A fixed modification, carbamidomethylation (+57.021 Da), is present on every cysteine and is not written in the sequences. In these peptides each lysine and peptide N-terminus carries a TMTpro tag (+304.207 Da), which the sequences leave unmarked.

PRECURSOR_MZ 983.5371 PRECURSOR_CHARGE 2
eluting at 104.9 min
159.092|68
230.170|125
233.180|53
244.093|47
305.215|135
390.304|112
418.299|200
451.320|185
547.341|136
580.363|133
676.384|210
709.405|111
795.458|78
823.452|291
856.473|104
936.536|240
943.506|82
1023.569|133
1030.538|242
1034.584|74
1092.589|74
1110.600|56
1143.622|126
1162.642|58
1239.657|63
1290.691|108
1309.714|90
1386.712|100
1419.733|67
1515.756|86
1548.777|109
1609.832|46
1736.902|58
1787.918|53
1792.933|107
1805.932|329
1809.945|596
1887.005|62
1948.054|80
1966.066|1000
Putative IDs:
1. IEEFLSSFEEK: very high, 99%
Mods: only the fixed ones
Explained intensity: 69%
Backbone bonds with an ion: 10 of 10
Protein match: Nardilysin (Nrdc, P47245)
Taxon: Rattus norvegicus
Neutral mass: 1965.060 Da
What each peak is: parent at 1966.066, b(4) at 823.452, y(6) at 1030.538, b(5) at 936.536, b(3) at 676.384, b(1) at 418.299, y(1) at 451.320, b(2) at 547.341, tag ion at 305.215, b(6) at 1023.569, y(2) at 580.363, y(7) at 1143.622, a(1) at 390.304, y(3) at 709.405, y(10) at 1548.777, y(8) at 1290.691, y(4) at 856.473, b(9) at 1386.712, b(10) at 1515.756, y(5) at 943.506, a(4) at 795.458, b(7)-18 at 1092.589, y(9) at 1419.733, b(8)-18 at 1239.657, b(7) at 1110.600

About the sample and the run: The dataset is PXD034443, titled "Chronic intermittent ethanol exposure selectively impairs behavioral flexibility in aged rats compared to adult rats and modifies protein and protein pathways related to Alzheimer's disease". Origin (species): Rattus norvegicus. Proteins were digested with trypsin. Analysis was carried out on Q Exactive HF.